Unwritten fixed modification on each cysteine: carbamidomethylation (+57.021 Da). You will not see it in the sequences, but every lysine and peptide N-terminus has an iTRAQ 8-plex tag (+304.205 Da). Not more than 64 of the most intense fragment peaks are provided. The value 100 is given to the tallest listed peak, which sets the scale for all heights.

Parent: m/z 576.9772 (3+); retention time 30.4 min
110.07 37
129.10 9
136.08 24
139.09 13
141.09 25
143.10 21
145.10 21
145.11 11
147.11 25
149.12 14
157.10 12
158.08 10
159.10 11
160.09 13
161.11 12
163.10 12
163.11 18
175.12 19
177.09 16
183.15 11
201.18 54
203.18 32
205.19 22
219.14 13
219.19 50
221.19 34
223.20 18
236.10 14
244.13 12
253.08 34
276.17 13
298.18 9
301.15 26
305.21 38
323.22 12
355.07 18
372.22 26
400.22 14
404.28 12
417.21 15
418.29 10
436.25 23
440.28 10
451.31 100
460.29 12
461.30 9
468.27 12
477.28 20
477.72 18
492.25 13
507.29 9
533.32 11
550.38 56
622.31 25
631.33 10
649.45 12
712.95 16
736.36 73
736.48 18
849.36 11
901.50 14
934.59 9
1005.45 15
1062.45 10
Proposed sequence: MADNPCSVVK
Match confidence: 99%
Elemental formula: C59[13C]14H125N19[15N]2O22S2
Precursor mass error: -3.6 ppm
Explained intensity: 28%
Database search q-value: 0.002
Order not fixed by the main ion series: P5-C6
Peak assignments:
ion	m/z
cleaved tag	305.21
b1	436.25
y1	451.31
b2	507.29
y2	550.38
b3	622.31
y3	649.45
b4	736.36
y4	736.48
b7-H2O	1062.45

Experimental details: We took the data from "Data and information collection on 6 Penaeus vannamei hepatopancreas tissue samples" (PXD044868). Sample source (organism): Penaeus vannamei. Conditions of this sample: material: hepatopancreas; treatment: white spot syndrome virus infection; time: 12 h post infection. The digesting enzyme was trypsin. Instrument for these spectra: Q Exactive HF.